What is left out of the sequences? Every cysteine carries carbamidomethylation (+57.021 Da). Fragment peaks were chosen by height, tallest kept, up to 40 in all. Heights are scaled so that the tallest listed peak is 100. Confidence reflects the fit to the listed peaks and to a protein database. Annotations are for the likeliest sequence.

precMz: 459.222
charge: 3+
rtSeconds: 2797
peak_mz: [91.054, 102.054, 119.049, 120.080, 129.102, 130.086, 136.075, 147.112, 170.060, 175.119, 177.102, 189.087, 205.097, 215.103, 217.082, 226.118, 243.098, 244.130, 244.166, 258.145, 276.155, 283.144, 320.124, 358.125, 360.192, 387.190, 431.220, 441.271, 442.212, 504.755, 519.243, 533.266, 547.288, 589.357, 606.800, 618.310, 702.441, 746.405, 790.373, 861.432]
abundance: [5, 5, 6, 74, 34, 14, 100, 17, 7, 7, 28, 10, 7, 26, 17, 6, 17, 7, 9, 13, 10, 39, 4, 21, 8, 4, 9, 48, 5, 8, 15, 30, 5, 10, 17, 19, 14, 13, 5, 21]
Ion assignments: 102.054: Imm-E, 120.080: Imm-F, 129.102: y1-H2O, 130.086: y1-NH3, 136.075: Imm-Y, 147.112: y1, 177.102: int FG-CO, 205.097: int FG, 244.130: int DK, 258.145: y2-H2O, 276.155: y2, 283.144: a2, 320.124: int GFD, 387.190: y3-H2O, 431.220: y7++, 504.755: y8++, 519.243: y4, 533.266: y9++, 606.800: y10++, 618.310: y5, 746.405: y6, 861.432: y7
Shortlist:
- YFGFDKVNEEK (near certain, 99%)
Elemental formula: C64H90N14O20
Theoretical neutral mass: 1374.6456 Da
Bond coverage: 9 of 10
Source protein: Transmembrane protein (KIW84_020318, A0A9D4Y5C9)
Protein positions: 104-114
Taxon: Pisum sativum
Measured neutral mass: 1374.644 Da
Residues whose order the peaks leave open: N8-E9

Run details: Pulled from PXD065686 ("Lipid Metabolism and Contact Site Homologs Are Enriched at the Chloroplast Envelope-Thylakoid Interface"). The sample derives from Lathyrus oleraceus. Recorded for this sample: material: chloroplast membrane fraction; extract: sucrose gradient membrane fraction, in-gel tryptic digest. The proteins were cleaved with trypsin. Instrument of acquisition: Orbitrap Eclipse.